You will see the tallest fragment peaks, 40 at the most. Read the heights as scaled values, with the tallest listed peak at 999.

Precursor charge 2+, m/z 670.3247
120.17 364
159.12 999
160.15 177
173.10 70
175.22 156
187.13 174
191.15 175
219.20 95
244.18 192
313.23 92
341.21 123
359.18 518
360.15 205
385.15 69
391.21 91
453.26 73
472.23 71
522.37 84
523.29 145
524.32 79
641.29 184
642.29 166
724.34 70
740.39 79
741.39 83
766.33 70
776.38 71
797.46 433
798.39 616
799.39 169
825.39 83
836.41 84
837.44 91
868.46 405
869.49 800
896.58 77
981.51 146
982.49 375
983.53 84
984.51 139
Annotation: 120.17: imm. F, 159.12: imm. W, 173.10: b2, 175.22: y1, 341.21: b3-H2O, 359.18: b3, 472.23: b4, 522.37: y3-H2O, 523.29: y3-NH3, 641.29: y4, 740.39: y5, 797.46: y6, 868.46: y7, 981.51: y8
Top hit: DGWLAGVTW(+31.99)FR 85%
PTMs: dioxidation on W9; Calculated monoisotopic mass: 1338.6357 Da; Matched intensity: 46%; Backbone bonds with an ion: 7 of 10; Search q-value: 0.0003; Measured neutral mass: 1338.635 Da; Residues the ladder does not order: D1-G2, T8-F10

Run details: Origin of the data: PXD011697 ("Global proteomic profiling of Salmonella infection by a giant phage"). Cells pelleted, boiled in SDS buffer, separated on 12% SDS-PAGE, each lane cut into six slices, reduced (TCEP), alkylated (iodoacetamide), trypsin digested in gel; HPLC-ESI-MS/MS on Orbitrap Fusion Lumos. Sample details: organism: Salmonella enterica serovar Typhimurium; material: cells; medium: M9CA medium with glucose. The digest was prepared with trypsin. Data were collected on Orbitrap Fusion Lumos. MS2 resolution: low (0.5 m/z tolerance).